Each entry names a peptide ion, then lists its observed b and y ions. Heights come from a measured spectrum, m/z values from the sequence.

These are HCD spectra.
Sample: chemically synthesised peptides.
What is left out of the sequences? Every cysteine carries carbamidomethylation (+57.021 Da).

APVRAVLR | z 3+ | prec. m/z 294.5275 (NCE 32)
> 169.097[1] "b_2"
> 175.119[37] "y_1"
> 212.637[2] "b_4(2+)"
> 288.203[9] "y_2"
> 307.708[14] "y_5(2+)"
> 357.243[100] "y_6(2+)"
> 387.271[7] "y_3"
> 405.769[35] "y_7(2+)"
> 424.267[6] "b_4"
> 458.309[30] "y_4"

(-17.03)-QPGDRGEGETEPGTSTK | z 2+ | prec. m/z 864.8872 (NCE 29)
> 147.113[9] "y_1"
> 248.160[15] "y_2"
> 335.193[18] "y_3"
> 436.240[6] "y_4"
> 493.262[4] "y_5"
> 505.712[1] "b_10(2+)"
> 537.242[4] "b_5"
> 590.314[100] "y_6"
> 594.263[1] "b_6"
> 674.821[37] "y_13(2+)"
> 697.795[1] "b_14(2+)"
> 719.357[5] "y_7"
> 723.306[11] "b_7"
> 760.845[3] "y_15(2+)"
> 780.327[2] "b_8"
> 820.405[8] "y_8"
> 909.370[12] "b_9"
> 949.447[1] "y_9"
> 1006.469[6] "y_10"
> 1010.417[8] "b_10"
> 1139.460[94] "b_11"
> 1192.533[4] "y_12"
> 1236.513[2] "b_12"
> 1293.534[5] "b_13"
> 1394.582[7] "b_14"
> 1481.614[6] "b_15"
> 1582.662[5] "b_16"

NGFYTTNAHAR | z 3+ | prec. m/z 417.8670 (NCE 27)
> 172.072[39] "b_2"
> 175.119[10] "y_1"
> 227.630[6] "y_4(2+)"
> 246.156[26] "y_2"
> 284.651[16] "y_5(2+)"
> 319.140[30] "b_3"
> 335.175[47] "y_6(2+)"
> 383.215[33] "y_3"
> 385.699[100] "y_7(2+)"
> 454.252[36] "y_4"
> 467.230[69] "y_8(2+)"
> 540.765[7] "y_9(2+)"
> 568.295[61] "y_5"
> 669.343[85] "y_6"
> 770.390[65] "y_7"
> 933.454[12] "y_8"

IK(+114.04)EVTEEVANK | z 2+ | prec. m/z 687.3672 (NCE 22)
> 147.113[7] "y_1"
> 261.156[11] "y_2"
> 332.193[16] "y_3"
> 356.229[35] "b_2"
> 431.261[10] "y_4"
> 485.272[23] "b_3"
> 557.293[5] "b_9(2+)"
> 560.304[7] "y_5"
> 584.340[19] "b_4"
> 630.825[45] "y_10(2+)"
> 685.388[6] "b_5"
> 689.346[10] "y_6"
> 790.394[27] "y_7"
> 814.430[7] "b_6"
> 889.463[28] "y_8"
> 943.473[12] "b_7"
> 1018.505[100] "y_9"
> 1042.542[18] "b_8"
> 1113.579[16] "b_9"
> 1227.622[8] "b_10"
> 1260.643[3] "y_10"

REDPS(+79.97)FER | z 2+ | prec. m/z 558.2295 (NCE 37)
> 175.119[41] "y_1"
> 286.151[7] "b_2"
> 304.162[5] "y_2"
> 401.178[100] "b_3"
> 451.230[4] "y_3"

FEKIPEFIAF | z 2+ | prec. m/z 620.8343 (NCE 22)
> 166.086[38] "y_1"
> 237.123[94] "y_2"
> 277.118[14] "b_2"
> 350.207[7] "y_3"
> 405.213[9] "b_3"
> 446.234[20] "b_7(2+)"
> 497.276[2] "y_4"
> 502.776[66] "b_8(2+)"
> 518.297[34] "b_4"
> 538.295[73] "b_9(2+)"
> 615.350[4] "b_5"
> 723.371[30] "y_6"
> 744.393[9] "b_6"
> 836.455[6] "y_7"
> 891.461[63] "b_7"
> 964.550[18] "y_8"
> 1004.545[100] "b_8"
> 1075.582[32] "b_9"
> 1093.593[4] "y_9"

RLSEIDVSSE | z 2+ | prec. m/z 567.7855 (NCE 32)
> 148.060[31] "y_1"
> 235.092[35] "y_2"
> 322.124[8] "y_3"
> 357.693[2] "b_6(2+)"
> 450.743[1] "b_8(2+)"
> 486.267[12] "b_4"
> 599.351[13] "b_5"
> 714.378[100] "b_6"
> 813.446[29] "b_7"
> 900.479[27] "b_8"
> 987.511[8] "b_9"

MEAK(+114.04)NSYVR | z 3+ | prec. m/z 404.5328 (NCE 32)
> 175.119[42] "y_1"
> 219.129[1] "y_3(2+)"
> 261.090[30] "b_2"
> 262.645[1] "y_4(2+)"
> 274.187[55] "y_2"
> 287.636[2] "b_4(2+)"
> 332.127[7] "b_3"
> 437.251[67] "y_3"
> 440.735[5] "y_6(2+)"
> 476.254[3] "y_7(2+)"
> 524.283[82] "y_4"
> 574.265[4] "b_4"
> 638.326[100] "y_5"
> 880.464[5] "y_6"

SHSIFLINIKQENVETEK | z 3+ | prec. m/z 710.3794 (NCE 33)
> 147.113[17] "y_1"
> 225.098[100] "b_2"
> 276.155[6] "y_2"
> 312.130[22] "b_3"
> 377.203[18] "y_3"
> 425.214[8] "b_4"
> 506.246[9] "y_4"
> 552.780[11] "y_9(2+)"
> 572.283[13] "b_5"
> 609.322[4] "y_10(2+)"
> 666.344[10] "y_11(2+)"
> 685.367[26] "b_6"
> 719.357[12] "y_6"
> 722.886[7] "y_12(2+)"
> 779.428[3] "y_13(2+)"
> 798.451[10] "b_7"
> 848.400[17] "y_7"
> 852.962[11] "y_14(2+)"
> 909.504[7] "y_15(2+)"
> 912.494[13] "b_8"
> 953.020[23] "y_16(2+)"
> 976.458[28] "y_8"
> 1025.578[6] "b_9"
> 1104.553[25] "y_9"
> 1217.637[7] "y_10"
> 1331.680[10] "y_11"
> 1444.764[5] "y_12"

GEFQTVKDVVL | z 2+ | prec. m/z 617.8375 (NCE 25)
> 132.102[27] "y_1"
> 187.071[7] "b_2"
> 231.170[31] "y_2"
> 334.140[5] "b_3"
> 445.266[2] "y_4"
> 453.222[11] "b_8(2+)"
> 462.198[3] "b_4"
> 502.756[27] "b_9(2+)"
> 524.805[5] "y_9(2+)"
> 552.290[9] "b_10(2+)"
> 563.246[4] "b_5"
> 573.361[8] "y_5"
> 662.314[11] "b_6"
> 672.429[7] "y_6"
> 773.477[17] "y_7"
> 790.409[2] "b_7"
> 901.535[6] "y_8"
> 905.436[26] "b_8"
> 1004.505[100] "b_9"
> 1048.604[3] "y_9"
> 1103.573[32] "b_10"

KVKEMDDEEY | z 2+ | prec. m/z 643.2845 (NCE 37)
> 182.081[100] "y_1"
> 228.171[14] "b_2"
> 311.124[2] "y_2"
> 356.266[8] "b_3"
> 366.191[4] "b_6(2+)"
> 423.705[12] "b_7(2+)"
> 485.308[7] "b_4"
> 552.747[1] "b_9(2+)"
> 616.349[5] "b_5"
> 731.376[10] "b_6"
> 846.403[11] "b_7"
> 975.445[14] "b_8"
> 1058.398[2] "y_8"
> 1104.488[6] "b_9"

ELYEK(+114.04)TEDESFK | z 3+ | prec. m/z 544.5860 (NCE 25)
> 147.113[10] "y_1"
> 243.134[14] "b_2"
> 294.181[9] "y_2"
> 313.145[4] "y_5(2+)"
> 377.666[2] "y_6(2+)"
> 381.213[20] "y_3"
> 389.193[6] "b_5(2+)"
> 406.197[2] "b_3"
> 428.190[16] "y_7(2+)"
> 510.256[23] "y_4"
> 535.240[18] "b_4"
> 549.259[74] "y_8(2+)"
> 613.780[26] "y_9(2+)"
> 625.283[100] "y_5"
> 695.312[89] "y_10(2+)"
> 751.854[5] "y_11(2+)"
> 754.325[63] "y_6"
> 777.378[1] "b_5"
> 855.373[51] "y_7"
> 1097.511[5] "y_8"